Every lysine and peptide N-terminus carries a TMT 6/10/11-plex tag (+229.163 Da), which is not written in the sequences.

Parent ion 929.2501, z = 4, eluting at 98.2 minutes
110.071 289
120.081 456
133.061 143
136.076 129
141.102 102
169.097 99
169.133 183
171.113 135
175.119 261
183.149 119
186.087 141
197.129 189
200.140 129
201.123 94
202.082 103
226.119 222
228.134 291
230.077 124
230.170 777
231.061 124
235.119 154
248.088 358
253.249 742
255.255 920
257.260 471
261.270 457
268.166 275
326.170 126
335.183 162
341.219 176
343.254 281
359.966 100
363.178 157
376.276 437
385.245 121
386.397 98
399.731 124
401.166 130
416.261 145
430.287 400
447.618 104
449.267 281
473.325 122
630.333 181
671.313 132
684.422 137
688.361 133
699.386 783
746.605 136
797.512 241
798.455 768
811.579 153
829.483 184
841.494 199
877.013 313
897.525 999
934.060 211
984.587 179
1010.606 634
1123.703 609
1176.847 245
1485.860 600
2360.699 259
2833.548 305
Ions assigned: imm(H) (110.071), imm(F) (120.081), y1 (133.061), int. PAG (226.119), y2-NH3 (230.077), cleaved tag (230.170), int. PVA (268.166), int. LNL (341.219), b1 (343.254), int. PAGH (363.178), int. VAIT (385.245), b2 (430.287), b5 (699.386), b6 (798.455), b15++ (841.494), b16++ (877.013), b7 (897.525), b8 (1010.606), b13 (1485.860)
Candidate: LSPGDVVIIPAGHPVAITASSNLNLLGFGINAENN
Match probability: 0.90
Also possible: nothing close
PTMs: only the fixed ones
Calculated mass: 3712.9991 Da
Precursor error: -7.5 ppm
Bonds covered: 10 of 34
Protein match: Convicilin (cvc, Q9M3X6)
Protein positions: 508-542
Organism: Pisum sativum
Measured neutral mass: 3712.971 Da
Residues the ladder does not order: P3-D5, I9-H13, P14-V15, I17-N34

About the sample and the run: Taxon: Lathyrus oleraceus subsp. oleraceus. Conditions of this sample: material: seed protein isolate. The protease used was trypsin. The instrument in this experiment was Q Exactive.